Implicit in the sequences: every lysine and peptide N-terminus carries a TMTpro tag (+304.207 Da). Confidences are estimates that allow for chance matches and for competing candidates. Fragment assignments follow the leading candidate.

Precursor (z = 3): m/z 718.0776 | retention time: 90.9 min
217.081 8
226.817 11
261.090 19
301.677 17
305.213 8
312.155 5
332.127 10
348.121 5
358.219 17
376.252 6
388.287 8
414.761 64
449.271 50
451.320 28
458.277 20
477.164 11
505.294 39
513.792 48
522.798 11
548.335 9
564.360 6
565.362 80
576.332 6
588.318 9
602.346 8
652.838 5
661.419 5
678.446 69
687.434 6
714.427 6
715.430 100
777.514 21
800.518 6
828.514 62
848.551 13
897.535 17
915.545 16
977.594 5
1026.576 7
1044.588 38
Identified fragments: 451.320 (y1 +K), 565.362 (y2 +N), 678.446 (y3 +I), 777.514 (y4 +V), 848.551 (y5 +A), 977.594 (y6 +E), 376.252 (b1 +A), 505.294 (b2 +E), 602.346 (b3 +P), 715.430 (b4 +L), 828.514 (b5 +I), 915.545 (b6 +S), 1044.588 (b7 +E), 548.335 (y2-NH3), 661.419 (y3-NH3), 897.535 (b6-H2O), 1026.576 (b7-H2O), 687.434 (a4), 800.518 (a5), 217.081 (internal SE), 261.090 (internal EM), 332.127 (internal MEA), 348.121 (internal SEM), 477.164 (internal SEME), 305.213 (intact tag)
Candidate: AEPLISEMEAVINK (confident, 99%)
Formula: C83[13C]14H164N18[15N]4O29S
Error: +0.2 ppm
Explained intensity: 68%
Neutral mass: 2151.211 Da
Order not shown by the fragments: none

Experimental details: Digestion: trypsin. For these measurements the instrument was Orbitrap Fusion Lumos.